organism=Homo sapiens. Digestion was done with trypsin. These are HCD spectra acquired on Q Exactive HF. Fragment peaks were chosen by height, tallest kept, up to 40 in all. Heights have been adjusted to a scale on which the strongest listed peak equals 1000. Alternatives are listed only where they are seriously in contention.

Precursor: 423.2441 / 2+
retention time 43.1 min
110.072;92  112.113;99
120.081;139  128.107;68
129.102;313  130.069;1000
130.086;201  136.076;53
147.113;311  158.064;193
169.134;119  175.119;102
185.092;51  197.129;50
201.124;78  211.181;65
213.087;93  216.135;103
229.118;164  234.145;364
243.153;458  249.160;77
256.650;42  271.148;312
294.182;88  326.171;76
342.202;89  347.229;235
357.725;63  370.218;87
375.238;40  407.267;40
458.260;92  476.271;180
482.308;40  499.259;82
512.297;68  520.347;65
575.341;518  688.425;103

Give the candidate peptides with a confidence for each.
1. [Delta:H(2)C(2)]-MLVELSK - probable, 90%

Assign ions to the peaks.
129.102 y(1)-H2O
130.069 a(1)
130.086 y(1)-NH3
147.113 y(1)
158.064 b(1)
201.124 int LS
216.135 y(2)-H2O
229.118 int VE
234.145 y(2)
243.153 a(2)
271.148 b(2)
342.202 int LVE
347.229 y(3)
370.218 b(3)
458.260 y(4)-H2O
476.271 y(4)
499.259 b(4)
575.341 y(5)
688.425 y(6)

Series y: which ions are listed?
y1, y2, y3, y4, y5 and y6.

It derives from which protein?
T-complex protein 1 subunit delta (CCT4, P50991), residues 90 to 96.

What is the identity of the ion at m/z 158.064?
m/z 158.064 is due to b(1), that is, the first residue (M), charge 1+.